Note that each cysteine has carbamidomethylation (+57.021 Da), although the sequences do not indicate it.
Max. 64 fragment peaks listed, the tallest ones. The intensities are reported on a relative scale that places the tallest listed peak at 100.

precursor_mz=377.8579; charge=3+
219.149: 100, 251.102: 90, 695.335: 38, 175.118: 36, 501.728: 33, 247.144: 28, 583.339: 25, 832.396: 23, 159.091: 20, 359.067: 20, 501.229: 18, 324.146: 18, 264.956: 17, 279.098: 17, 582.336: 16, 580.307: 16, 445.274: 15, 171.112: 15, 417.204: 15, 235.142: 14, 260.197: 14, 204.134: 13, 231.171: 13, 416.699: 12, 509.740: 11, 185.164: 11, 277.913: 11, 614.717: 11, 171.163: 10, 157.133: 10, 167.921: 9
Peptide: LWHDYLER (confident)
Modified residues: none; Chemical formula: C53H74N14O14; Intensity explained: 25%; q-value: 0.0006; Observed mass: 1130.552 Da; Stretches of unproven order: Y5-E7
Identified fragments: 159.091 imm W, 175.118 y1, 416.699 y6++, 501.229 y7-NH3++, 509.740 y7++, 580.307 y4, 695.335 y5, 832.396 y6

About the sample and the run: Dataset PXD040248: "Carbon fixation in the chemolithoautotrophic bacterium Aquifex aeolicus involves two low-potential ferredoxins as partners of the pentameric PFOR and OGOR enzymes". The specimen is from Aquifex aeolicus. The sample: strain: VF5; material: cells; medium: SME mineral medium with thiosulfate under H2/CO2; time: late exponential phase; extract: total protein extract (5% SDS), S-Trap digestion. Enzymatic digestion was performed using trypsin. MS instrument: Q Exactive | fragmentation: HCD.